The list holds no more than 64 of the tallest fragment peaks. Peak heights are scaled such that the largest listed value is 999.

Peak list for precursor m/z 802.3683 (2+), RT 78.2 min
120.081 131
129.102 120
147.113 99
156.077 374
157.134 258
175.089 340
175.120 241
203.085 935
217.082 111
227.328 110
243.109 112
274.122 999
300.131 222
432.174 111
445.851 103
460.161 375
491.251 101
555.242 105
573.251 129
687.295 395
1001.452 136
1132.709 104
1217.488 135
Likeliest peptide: MAAISESNINLC[Carbamidomethyl]GSH
Posterior probability: 99%
Modified residues: carbamidomethylation on C12
Calculated mass: 1602.7130 Da
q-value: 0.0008
Protein: Transketolase (TKT, P29401)
Position in protein: 402-416
Taxon: Homo sapiens
Annotated peaks: y1 = 156.077 | y2 = 243.109 | y3 = 300.131 | y4 = 460.161 | y5 = 573.251 | y6 = 687.295 | y9 = 1001.452 | b2 = 203.085 | b3 = 274.122 | a2 = 175.089 | internal SE = 217.082

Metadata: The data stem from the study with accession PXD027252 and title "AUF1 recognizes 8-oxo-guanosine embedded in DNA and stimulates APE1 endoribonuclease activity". Derived from Homo sapiens. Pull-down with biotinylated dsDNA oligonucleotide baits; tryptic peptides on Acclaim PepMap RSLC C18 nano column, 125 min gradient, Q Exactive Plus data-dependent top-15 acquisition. Peptides were generated by digestion with trypsin. Fragmentation was carried out by HCD.